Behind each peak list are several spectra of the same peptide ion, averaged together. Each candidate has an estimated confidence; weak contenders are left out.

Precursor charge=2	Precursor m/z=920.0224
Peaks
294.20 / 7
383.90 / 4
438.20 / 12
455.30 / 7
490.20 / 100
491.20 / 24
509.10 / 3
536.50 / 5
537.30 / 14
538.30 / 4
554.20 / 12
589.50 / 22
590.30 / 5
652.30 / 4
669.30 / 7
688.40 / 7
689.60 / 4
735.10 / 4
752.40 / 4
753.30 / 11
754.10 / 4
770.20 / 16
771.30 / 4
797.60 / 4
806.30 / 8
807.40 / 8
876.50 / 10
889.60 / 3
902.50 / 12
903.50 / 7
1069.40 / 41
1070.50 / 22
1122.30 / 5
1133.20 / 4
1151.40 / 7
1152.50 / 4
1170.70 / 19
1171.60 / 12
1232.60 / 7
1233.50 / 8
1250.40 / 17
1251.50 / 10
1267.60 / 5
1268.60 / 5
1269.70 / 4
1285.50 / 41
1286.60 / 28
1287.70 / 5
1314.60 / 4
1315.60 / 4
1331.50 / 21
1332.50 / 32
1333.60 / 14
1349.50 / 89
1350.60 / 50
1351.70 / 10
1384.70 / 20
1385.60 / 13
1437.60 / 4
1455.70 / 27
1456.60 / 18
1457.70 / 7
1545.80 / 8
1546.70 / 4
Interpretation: NIGVAVDTPNGLVVPVFK
Assignment confidence: near certain
Modifications: none; Monoisotopic mass: 1838.0302 Da; Explained intensity: 87%; Cleavages seen: 10 of 17; Protein: Dihydrolipoyllysine-residue acetyltransferase component of pyruvate dehydrogenase complex (aceF, P06959); Protein positions: 495-512; Species: Escherichia coli; Residues the ladder does not order: N1-I2, G3-V4, P9-L12, P15-V16, F17-K18
Fragment annotation: 294.20 [y2], 438.20 [b5-NH3], 455.30 [b5], 490.20 [y4], 491.20 [y4 M+1], 537.30 [b6-NH3], 538.30 [b6-NH3 M+1], 554.20 [b6], 589.50 [y5], 652.30 [b7-NH3], 669.30 [b7], 688.40 [y6], 689.60 [y6 M+1], 752.40 [b8-H2O], 753.30 [b8-NH3], 770.20 [b8], 771.30 [b8 M+1], 806.30 [y16^2], 1069.40 [y10], 1070.50 [y10 M+1], 1151.40 [b12], 1170.70 [y11], 1171.60 [y11 M+1], 1232.60 [b13-H2O], 1233.50 [b13-NH3], 1250.40 [b13], 1251.50 [b13 M+1], 1267.60 [y12-H2O], 1285.50 [y12], 1286.60 [y12 M+1], 1331.50 [b14-H2O], 1332.50 [b14-NH3], 1333.60 [b14-NH3 M+1], 1349.50 [b14], 1350.60 [b14 M+1], 1384.70 [y13], 1385.60 [y13 M+1], 1437.60 [y14-H2O], 1455.70 [y14], 1456.60 [y14 M+1], 1545.80 [b16], 1546.70 [b16 M+1]

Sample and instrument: The sample analysed here came from Escherichia coli. The experiment used CID for fragmentation. Low-resolution MS/MS; allow 0.5 m/z on fragment masses.